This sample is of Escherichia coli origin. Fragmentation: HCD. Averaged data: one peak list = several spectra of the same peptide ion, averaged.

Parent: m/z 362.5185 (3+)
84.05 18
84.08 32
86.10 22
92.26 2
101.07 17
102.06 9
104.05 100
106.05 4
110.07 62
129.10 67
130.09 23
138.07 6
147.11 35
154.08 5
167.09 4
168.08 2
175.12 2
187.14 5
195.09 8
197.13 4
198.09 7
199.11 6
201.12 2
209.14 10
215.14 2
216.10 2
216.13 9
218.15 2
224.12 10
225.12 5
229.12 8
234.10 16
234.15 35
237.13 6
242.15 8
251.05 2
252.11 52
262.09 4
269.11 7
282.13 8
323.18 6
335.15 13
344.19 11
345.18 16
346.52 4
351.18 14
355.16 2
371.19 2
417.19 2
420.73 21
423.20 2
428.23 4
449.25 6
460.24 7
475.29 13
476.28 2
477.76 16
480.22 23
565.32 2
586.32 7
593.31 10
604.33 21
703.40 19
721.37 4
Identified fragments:
| m/z | ion |
|---|---|
| 104.05 | Imm-M |
| 129.10 | y1-H2O |
| 110.07 | Imm-H |
| 252.11 | int GGH |
| 147.11 | y1 |
| 234.15 | y2 |
| 84.08 | Imm-K-NH3 |
| 130.09 | y1-NH3 |
| 86.10 | Imm-L/I |
| 604.33 | y5 |
| 420.73 | y7^2 |
| 703.40 | y6 |
| 84.05 | Imm-E-H2O |
| 101.07 | Imm-Q |
| 477.76 | y9^2 |
| 345.18 | y3-NH3 |
| 351.18 | int GGHV |
| 475.29 | y4 |
| 344.19 | y3-H2O |
| 209.14 | int HV-CO |
| 102.06 | Imm-E |
| 216.13 | y2-H2O |
| 229.12 | int VE |
| 195.09 | int GH |
| 242.15 | int IQ |
| 586.32 | y5-H2O |
| 198.09 | int QS-H2O |
| 449.25 | y8^2 |
| 237.13 | int HV |
| 167.09 | int GH-CO |
| 476.28 | y4 13C |
| 423.20 | int GHVE |
| 216.10 | int QS |
| 371.19 | int EIQ |
| 201.12 | int VE-CO |
Sequence: MGGHVEIQSK [very high]
Modifications: none
Elemental formula: C45H76N14O15S
Monoisotopic mass: 1084.5335 Da
Explained intensity: 80%
Cleavages seen: 8 of 9
Protein's organism: Escherichia coli
Order not shown by the fragments: I7-Q8